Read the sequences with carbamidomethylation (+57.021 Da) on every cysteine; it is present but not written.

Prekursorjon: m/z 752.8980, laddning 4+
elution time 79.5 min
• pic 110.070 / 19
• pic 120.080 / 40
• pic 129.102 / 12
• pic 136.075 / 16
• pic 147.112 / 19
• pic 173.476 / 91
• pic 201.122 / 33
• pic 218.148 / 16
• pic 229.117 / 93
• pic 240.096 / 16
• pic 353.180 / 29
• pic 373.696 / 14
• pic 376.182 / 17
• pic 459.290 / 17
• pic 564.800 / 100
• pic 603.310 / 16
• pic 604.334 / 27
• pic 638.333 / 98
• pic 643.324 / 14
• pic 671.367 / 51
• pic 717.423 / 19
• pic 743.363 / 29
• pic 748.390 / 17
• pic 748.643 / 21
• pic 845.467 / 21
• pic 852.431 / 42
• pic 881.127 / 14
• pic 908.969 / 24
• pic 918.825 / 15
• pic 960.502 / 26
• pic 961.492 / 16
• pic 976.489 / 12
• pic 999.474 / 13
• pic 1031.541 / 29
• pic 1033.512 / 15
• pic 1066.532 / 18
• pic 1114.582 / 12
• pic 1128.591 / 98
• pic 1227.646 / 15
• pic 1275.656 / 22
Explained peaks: y7+ = 671.367; y17++ = 852.431; y2-NH3+ = 201.122; b3-NH3+ = 353.180; y18++ = 908.969; b24++ = 1275.656; prec-NH3++++ = 748.643; imm(H) = 110.070; y1+ = 147.112; y21++ = 1066.532; prec-H2O++++ = 748.390; y5+ = 459.290; b2-NH3+ = 240.096; y2+ = 218.148; y12+ = 1227.646; b7-H2O++ = 373.696; y11+ = 1114.582; y1-H2O+ = 129.102
Call: QQLVSAHLDSLLGPNAHINLTDPDGALAK
Match confidence: fairly high
Modified residues: none
Share of listed intensity explained: 33%
Bonds covered: 9 of 28
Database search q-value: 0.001
Precursor neutral mass: 3007.563 Da
Stretches of unproven order: Q1-L8, D9-L11, G13-H17, N19-D22, P23-D24, G25-L27
Further peaks fit a co-eluting peptide: VEFPADQLSALTGR (2+), giving b2+ = 229.117; b3+ = 376.182; y6+ = 604.334; y7+ = 717.423; y9+ = 960.502; y10+ = 1031.541; y11+ = 1128.591

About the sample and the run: Material from Labeo rohita was analysed. Experimental condition: material: intestine tissue; treatment: vehicle (PBS injection); time: 48 hours post infection. Protease used: trypsin. How were the spectra acquired? On Orbitrap Fusion, using HCD.